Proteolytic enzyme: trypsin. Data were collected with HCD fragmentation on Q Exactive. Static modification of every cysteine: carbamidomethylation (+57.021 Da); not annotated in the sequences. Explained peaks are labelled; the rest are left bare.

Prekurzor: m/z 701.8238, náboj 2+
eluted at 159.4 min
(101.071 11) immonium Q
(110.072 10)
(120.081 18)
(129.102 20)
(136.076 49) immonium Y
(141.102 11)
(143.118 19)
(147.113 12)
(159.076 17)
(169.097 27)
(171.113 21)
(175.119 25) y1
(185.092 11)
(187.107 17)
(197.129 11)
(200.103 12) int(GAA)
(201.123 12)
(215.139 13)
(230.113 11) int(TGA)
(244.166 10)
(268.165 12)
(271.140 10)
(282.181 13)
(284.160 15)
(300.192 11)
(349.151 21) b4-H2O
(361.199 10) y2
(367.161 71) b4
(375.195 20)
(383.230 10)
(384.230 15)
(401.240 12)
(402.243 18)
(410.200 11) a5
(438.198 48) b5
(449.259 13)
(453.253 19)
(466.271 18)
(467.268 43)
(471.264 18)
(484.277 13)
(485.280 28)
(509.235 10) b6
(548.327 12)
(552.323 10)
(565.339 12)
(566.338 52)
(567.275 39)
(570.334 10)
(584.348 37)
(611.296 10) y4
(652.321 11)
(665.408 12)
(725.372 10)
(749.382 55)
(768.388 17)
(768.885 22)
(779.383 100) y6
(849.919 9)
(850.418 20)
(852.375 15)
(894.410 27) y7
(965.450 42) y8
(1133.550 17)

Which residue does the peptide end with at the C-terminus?
Arginine, R.

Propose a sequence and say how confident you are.
[Gln->pyro-Glu]-QPTGAADPASYWR
Confidence: high, 99%

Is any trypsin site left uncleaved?
None present.